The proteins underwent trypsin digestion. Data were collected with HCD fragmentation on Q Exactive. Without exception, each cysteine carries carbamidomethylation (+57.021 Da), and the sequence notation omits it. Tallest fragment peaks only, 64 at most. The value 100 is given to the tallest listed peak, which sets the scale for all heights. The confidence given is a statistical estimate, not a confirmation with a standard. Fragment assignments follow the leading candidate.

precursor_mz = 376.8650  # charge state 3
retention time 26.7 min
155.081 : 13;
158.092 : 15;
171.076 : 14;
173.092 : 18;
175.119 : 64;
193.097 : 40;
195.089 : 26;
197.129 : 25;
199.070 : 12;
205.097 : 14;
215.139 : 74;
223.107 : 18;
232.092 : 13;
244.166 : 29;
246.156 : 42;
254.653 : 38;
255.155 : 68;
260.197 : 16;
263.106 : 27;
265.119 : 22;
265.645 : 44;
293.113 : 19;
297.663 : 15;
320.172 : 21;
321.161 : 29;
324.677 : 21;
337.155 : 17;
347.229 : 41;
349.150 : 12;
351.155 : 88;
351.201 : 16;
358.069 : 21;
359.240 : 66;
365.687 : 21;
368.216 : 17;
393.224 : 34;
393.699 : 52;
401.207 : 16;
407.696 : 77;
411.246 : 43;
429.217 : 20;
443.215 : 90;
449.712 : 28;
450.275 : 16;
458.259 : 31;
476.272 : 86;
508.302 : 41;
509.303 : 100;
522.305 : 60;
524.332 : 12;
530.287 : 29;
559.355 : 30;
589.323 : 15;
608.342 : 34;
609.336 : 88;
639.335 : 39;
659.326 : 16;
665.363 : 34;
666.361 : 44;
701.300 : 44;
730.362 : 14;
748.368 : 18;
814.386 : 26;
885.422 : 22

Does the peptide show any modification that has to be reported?
No modifications to list.

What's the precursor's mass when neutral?
Multiplying (m/z − 1.00728) by 3 gives a neutral mass of 1127.573 Da.

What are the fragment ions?
244.17: y2, 701.30: b5, 351.16: b5++, 814.39: b6, 407.70: b6++, 885.42: b7, 443.22: b7++

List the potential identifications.
HDRYEIAPK [high]

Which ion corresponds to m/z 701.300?
m/z 701.300 is labelled b5, which refers to the first 5 residues (HDRYE), charge 1+.

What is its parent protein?
MPN domain-containing protein (aq_1691, O67597), residues 54 to 62.